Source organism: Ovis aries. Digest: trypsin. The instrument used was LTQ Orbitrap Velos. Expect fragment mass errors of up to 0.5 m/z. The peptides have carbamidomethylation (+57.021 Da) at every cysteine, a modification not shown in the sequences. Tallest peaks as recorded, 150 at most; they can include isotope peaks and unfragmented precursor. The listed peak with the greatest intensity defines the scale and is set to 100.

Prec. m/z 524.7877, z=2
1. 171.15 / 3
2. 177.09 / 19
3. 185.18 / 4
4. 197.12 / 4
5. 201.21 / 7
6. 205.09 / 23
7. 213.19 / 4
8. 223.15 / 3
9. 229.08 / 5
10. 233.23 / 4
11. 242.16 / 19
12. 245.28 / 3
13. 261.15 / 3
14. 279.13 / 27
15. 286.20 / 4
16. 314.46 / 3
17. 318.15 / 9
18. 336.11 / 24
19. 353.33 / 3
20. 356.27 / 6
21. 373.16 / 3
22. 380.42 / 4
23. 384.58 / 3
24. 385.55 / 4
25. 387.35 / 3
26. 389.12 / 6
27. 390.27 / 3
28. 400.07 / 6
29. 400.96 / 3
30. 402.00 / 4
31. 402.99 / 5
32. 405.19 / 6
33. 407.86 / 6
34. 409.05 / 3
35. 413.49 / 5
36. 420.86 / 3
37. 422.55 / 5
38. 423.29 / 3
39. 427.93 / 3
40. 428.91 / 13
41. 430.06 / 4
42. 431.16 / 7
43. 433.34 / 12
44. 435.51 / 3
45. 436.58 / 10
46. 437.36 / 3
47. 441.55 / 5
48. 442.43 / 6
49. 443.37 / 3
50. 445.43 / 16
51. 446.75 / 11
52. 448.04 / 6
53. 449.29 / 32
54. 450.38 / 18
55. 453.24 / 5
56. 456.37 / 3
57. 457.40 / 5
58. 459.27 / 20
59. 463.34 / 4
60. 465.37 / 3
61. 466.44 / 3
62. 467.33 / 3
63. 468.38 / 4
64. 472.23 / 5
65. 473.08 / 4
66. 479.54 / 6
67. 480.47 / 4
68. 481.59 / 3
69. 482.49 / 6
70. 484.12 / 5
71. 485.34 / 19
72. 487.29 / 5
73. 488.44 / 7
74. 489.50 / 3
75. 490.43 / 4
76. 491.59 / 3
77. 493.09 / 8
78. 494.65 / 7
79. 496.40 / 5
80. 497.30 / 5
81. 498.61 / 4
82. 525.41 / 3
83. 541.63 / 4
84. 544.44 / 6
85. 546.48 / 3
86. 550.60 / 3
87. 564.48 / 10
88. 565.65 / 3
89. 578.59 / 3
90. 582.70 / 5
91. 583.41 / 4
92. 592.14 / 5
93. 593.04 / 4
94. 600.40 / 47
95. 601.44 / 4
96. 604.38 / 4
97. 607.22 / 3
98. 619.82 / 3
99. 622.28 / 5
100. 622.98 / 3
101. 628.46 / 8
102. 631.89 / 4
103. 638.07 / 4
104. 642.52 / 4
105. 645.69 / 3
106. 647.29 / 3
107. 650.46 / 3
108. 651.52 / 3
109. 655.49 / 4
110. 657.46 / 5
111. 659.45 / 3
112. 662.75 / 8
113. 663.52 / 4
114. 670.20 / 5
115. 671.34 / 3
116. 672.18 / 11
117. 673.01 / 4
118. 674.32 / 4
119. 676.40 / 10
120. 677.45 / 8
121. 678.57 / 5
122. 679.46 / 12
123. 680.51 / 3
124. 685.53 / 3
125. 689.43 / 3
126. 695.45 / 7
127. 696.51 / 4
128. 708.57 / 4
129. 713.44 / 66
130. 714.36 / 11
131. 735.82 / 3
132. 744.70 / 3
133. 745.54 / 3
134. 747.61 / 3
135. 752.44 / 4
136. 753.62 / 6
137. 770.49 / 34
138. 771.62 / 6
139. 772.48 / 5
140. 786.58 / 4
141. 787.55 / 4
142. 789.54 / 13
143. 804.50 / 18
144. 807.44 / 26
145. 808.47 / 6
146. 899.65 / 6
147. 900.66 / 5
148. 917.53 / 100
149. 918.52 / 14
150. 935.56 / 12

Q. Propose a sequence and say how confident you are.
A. LKNEDLGFL
Estimated confidence: 0.99

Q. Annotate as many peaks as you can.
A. y2 = 279.13, y3 = 336.11, y4 = 449.29, y5 = 564.48, y7 = 807.44, y8 = 935.56, b2 = 242.16, b3 = 356.27, b4 = 485.34, b5 = 600.40, b6 = 713.44, b7 = 770.49, b8 = 917.53, y3-H2O = 318.15, b6-H2O = 695.45, b7-H2O = 752.44, b8++ or y8-H2O++ = 459.27, y5 M+1 = 565.65, b5 M+1 = 601.44, b6 M+1 = 714.36, b7 M+1 = 771.62, y7 M+1 = 808.47

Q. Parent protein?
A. Complement C2 (JEQ12_010483, A0A835ZVB8), residues 1338 to 1346 (shared; other genes: 1).

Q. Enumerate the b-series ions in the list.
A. b2, b3, b4, b5, b6, b7 and b8.